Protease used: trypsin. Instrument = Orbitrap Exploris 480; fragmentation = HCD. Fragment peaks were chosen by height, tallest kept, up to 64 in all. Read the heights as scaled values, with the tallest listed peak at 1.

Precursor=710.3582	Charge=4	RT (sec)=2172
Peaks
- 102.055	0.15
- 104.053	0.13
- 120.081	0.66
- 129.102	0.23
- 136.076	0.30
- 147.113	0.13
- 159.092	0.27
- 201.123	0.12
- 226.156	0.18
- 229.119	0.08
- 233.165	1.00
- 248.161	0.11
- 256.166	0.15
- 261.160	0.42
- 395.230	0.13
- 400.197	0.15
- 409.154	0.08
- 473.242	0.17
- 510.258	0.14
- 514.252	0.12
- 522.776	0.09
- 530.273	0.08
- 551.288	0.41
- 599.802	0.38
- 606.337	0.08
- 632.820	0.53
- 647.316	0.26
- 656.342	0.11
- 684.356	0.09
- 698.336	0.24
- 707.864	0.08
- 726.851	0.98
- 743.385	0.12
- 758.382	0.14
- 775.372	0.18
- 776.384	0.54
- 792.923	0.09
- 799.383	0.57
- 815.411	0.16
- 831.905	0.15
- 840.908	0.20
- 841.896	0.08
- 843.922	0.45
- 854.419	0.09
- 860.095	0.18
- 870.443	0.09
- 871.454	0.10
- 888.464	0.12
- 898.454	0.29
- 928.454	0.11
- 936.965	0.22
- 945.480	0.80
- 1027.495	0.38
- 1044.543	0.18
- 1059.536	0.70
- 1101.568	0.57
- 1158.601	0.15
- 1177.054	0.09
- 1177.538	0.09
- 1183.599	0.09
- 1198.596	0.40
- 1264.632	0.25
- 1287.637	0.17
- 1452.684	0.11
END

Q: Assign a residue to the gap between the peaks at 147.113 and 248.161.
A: The distance between the peaks is 101.048, which fits the residue mass of threonine (T), 101.048.

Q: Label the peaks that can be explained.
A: 102.055 -> immonium E; 104.053 -> immonium M; 120.081 -> immonium F; 129.102 -> y1-H2O; 136.076 -> immonium Y; 147.113 -> y1; 201.123 -> int. VE-CO; 226.156 -> int. PK; 229.119 -> int. VE; 233.165 -> a2; 248.161 -> y2; 261.160 -> b2; 395.230 -> y3; 409.154 -> int. GMYG; 473.242 -> y8++; 510.258 -> y4; 522.776 -> y9++; 530.273 -> b9++; 551.288 -> y10++; 632.820 -> y11++; 647.316 -> y5; 684.356 -> int. PKIETD; 698.336 -> y12++; 726.851 -> y13++; 775.372 -> y6; 776.384 -> y14++; 831.905 -> y15-H2O++; 840.908 -> y15++; 860.095 -> y23+++; 870.443 -> y7-H2O; 888.464 -> y7; 928.454 -> y8-NH3; 945.480 -> y8; 1044.543 -> y9; 1059.536 -> b9; 1101.568 -> y10; 1158.601 -> b10; 1177.054 -> y21++; 1264.632 -> y11; 1287.637 -> b11; 1452.684 -> y13

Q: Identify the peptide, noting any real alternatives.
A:
  FLPKIETDDVEVGMYGVGLQHDFTK, confident
Likely interfering peptide: AALWGNGFLPTEHQGVQFR/3 at m/z 710.03, with 256.166 -> b3; 606.337 -> y5; 871.454 -> y7; 1198.596 -> y10